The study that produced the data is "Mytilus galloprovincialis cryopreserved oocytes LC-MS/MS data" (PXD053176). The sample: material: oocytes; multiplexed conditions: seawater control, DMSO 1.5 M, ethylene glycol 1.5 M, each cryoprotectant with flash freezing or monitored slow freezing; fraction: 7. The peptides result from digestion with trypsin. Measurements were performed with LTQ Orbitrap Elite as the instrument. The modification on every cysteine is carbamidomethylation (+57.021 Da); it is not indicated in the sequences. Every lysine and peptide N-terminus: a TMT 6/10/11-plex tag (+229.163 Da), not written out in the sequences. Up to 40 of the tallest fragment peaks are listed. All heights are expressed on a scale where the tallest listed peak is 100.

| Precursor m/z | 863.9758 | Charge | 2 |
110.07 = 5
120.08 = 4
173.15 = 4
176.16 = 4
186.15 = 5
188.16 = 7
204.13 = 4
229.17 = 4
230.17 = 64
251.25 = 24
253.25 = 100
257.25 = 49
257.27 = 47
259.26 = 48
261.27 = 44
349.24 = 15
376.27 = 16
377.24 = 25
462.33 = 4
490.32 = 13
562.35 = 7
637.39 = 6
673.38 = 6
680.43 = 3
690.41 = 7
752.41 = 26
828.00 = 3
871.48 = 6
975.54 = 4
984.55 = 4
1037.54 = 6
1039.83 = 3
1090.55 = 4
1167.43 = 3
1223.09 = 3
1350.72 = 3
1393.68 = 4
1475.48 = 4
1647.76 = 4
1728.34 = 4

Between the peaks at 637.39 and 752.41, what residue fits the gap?
Subtraction gives 115.02, which matches the residue mass of aspartate (D) (115.03).

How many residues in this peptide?
It contains 10 residues.

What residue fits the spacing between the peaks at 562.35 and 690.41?
The interval measures 128.06 and matches glutamine (Q), residue mass 128.06.

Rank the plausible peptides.
FLFDLGDQWK
Est. probability: 99%
Other candidates: nothing close

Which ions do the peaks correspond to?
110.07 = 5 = none
120.08 = 4 = imm(F)
173.15 = 4 = none
176.16 = 4 = none
186.15 = 5 = none
188.16 = 7 = none
204.13 = 4 = none
229.17 = 4 = none
230.17 = 64 = tag ion
251.25 = 24 = none
253.25 = 100 = none
257.25 = 49 = none
257.27 = 47 = none
259.26 = 48 = none
261.27 = 44 = none
349.24 = 15 = a1+
376.27 = 16 = y1+
377.24 = 25 = b1+
462.33 = 4 = a2+
490.32 = 13 = b2+
562.35 = 7 = y2+
637.39 = 6 = b3+
673.38 = 6 = y3-NH3+
680.43 = 3 = none
690.41 = 7 = y3+
752.41 = 26 = b4+
828.00 = 3 = none
871.48 = 6 = none
975.54 = 4 = y6+
984.55 = 4 = none
1037.54 = 6 = b7+
1039.83 = 3 = none
1090.55 = 4 = none
1167.43 = 3 = none
1223.09 = 3 = none
1350.72 = 3 = y9+
1393.68 = 4 = none
1475.48 = 4 = none
1647.76 = 4 = none
1728.34 = 4 = none

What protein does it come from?
Protein transport protein DSL1/ZW10 (MGAL_10B093667, A0A8B6HF26), residues 173 to 182.

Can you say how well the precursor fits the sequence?
That is an error of -7.3 ppm, since the calculated m/z is 863.9821.

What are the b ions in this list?
b1, b2, b3, b4 and b7.